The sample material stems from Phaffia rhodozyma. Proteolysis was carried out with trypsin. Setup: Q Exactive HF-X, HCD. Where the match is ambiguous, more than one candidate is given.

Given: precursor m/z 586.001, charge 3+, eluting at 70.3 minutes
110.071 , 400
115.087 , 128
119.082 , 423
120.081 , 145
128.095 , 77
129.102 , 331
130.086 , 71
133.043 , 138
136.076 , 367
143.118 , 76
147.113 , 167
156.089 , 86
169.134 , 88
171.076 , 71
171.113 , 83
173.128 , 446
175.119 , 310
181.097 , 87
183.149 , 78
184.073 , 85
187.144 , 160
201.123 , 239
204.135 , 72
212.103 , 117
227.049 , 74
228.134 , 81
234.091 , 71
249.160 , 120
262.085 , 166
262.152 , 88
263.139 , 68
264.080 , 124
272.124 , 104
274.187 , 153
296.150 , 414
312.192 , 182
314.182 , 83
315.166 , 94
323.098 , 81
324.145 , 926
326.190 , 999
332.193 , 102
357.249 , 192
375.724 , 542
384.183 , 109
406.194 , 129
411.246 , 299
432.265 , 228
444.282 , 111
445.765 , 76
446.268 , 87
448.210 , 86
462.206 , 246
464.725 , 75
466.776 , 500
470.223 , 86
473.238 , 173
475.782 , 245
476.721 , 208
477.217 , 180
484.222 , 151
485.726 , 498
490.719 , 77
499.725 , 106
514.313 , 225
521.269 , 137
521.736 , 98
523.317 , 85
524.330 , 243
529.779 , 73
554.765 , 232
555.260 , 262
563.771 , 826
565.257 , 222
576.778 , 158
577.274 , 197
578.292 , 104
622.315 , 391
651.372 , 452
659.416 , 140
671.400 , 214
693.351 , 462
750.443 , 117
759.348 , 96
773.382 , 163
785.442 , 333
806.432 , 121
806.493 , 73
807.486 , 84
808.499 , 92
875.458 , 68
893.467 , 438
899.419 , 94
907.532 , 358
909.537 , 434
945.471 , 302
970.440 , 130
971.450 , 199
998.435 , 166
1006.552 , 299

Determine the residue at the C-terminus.
Arginine [R].

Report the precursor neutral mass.
1754.981 Da, found by subtracting 1.00728 from the m/z and multiplying the difference by 3.

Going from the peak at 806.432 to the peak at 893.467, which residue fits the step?
The interval measures 87.035 and matches serine (S), residue mass 87.032.

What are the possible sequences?
RPFLHVLSLATSTSAR (almost certain)

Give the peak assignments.
mz,ion
110.071,H immonium
120.081,F immonium
175.119,y1
326.190,b5++
375.724,b6++
432.265,b7++
466.776,b8-H2O++
475.782,b8++
514.313,b4
521.269,y5
523.317,b9-H2O++
622.315,y6
651.372,b5
693.351,y7
750.443,b6
806.432,y8
875.458,y9-H2O
893.467,y9
1006.552,y10

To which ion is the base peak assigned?
The peak at m/z 326.190 is the ion b5++, which here means the first 5 residues (RPFLH), charge 2+.

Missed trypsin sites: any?
None were missed.